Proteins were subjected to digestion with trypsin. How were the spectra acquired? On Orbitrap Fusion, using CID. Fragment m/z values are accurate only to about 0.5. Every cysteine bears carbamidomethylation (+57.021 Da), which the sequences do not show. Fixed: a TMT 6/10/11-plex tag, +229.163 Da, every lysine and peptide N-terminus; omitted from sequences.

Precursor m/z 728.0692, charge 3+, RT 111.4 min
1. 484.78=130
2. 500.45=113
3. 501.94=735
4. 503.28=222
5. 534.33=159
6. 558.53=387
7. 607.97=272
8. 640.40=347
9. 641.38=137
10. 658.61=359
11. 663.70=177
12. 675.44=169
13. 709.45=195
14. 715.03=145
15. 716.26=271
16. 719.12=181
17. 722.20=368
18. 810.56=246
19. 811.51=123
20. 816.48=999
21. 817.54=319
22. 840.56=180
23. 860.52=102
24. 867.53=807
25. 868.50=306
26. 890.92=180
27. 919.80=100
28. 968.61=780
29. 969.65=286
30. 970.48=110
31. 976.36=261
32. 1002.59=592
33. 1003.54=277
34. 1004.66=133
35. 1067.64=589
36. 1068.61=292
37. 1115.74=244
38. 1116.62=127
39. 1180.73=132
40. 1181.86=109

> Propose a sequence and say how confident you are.
AAQSTGAWIVTGGLHTGIGR - very high, 99%

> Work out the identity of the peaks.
{"484.78": "y10 2+", "500.45": "b3", "501.94": "b8 2+", "503.28": "y5", "534.33": "y11 2+", "558.53": "b9 2+", "607.97": "b10 2+", "640.40": "y6", "641.38": "y6 iso1", "658.61": "b11 2+", "722.20": "prec-H2O 3+", "810.56": "y8", "811.51": "y8 iso1", "816.48": "b7", "817.54": "b7 iso1", "840.56": "b15 2+", "867.53": "y9", "868.50": "y9 iso1", "890.92": "b16 2+", "919.80": "b17 2+", "968.61": "y10", "969.65": "y10 iso1", "976.36": "b18 2+", "1002.59": "b8", "1003.54": "b8 iso1", "1067.64": "y11", "1068.61": "y11 iso1", "1115.74": "b9", "1116.62": "b9 iso1", "1180.73": "y12", "1181.86": "y12 iso1"}

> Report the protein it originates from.
Transient receptor potential cation channel subfamily M member 4 (TRPM4, Q8TD43), residues 145 to 164.

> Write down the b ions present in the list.
b3, b7, b8, b9, b10, b11, b15, b16, b17 and b18.

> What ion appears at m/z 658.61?
At m/z 658.61: b11 2+, corresponding to the first 11 residues (AAQSTGAWIVT), charge 2+.